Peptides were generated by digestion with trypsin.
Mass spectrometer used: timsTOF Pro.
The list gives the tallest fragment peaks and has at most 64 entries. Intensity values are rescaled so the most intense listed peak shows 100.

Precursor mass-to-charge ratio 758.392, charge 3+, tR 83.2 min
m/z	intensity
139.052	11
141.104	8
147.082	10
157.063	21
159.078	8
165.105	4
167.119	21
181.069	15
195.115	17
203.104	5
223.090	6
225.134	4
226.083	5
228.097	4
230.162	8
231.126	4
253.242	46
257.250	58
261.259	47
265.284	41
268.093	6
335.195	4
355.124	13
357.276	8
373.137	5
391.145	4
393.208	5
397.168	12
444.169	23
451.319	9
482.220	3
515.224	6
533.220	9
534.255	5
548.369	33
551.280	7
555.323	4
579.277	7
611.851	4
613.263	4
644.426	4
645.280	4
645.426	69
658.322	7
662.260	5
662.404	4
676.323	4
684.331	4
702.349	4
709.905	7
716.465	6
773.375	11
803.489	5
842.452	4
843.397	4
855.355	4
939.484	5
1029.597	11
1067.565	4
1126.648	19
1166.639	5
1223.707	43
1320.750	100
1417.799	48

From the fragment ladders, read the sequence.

The 3+ precursor ion, m/z 758.392, has neutral mass 2272.154 Da.

From the C-terminus, the y series, with water plus one proton (19.018) as its origin:
y1 451.319: +432.301 = K(+304.21)
y2 548.369: +97.050 = P
y3 645.426: +97.057 = P
y4 716.465: +71.039 = A
y5 803.489: +87.024 = S
y7 1029.597: +226.108 = maybe E + P; order not shown
y8 1126.648: +97.051 = P
y9 1223.707: +97.059 = P
y10 1320.750: +97.043 = P
y11 1417.799: +97.049 = P
Delta mass, final y ion to intact peptide (MH+): 855.36 = a gap (residues unknown)

b series, read from the N-terminus, starting from a proton (1.007):
b 391.145: +390.138 = a gap (residues unknown)
b 533.220: +142.075 = tentatively A + A
b 662.260: +129.040 = E

The complement of y 1417.799 lies 194.11 from b 662.260: tentatively P + P

Together the steps give <390.138><142.075>E<194.11>PPPP<226.108>SAPPK(tmtpro), with each open stretch written as its mass.

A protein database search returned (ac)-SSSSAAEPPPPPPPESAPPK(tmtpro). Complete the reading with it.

390.138 = (ac)-SSSS (calculated 390.139)
142.075 = AA (calculated 142.074)
194.11 = PP (calculated 194.106)
226.108 = PE (calculated 226.095)
The whole peptide comes to 2272.155 Da, against 2272.154 measured.

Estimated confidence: high, 99%
Ions assigned: [(159.078, "internal-SA"), (373.137, "b(4)-H2O"), (391.145, "b(4)"), (444.169, "b(5)-H2O"), (451.319, "y(1)"), (533.220, "b(6)"), (548.369, "y(2)"), (579.277, "internal-PPPESA"), (645.426, "y(3)"), (662.260, "b(7)"), (716.465, "y(4)"), (803.489, "y(5)"), (1029.597, "y(7)"), (1126.648, "y(8)"), (1223.707, "y(9)"), (1320.750, "y(10)"), (1417.799, "y(11)")]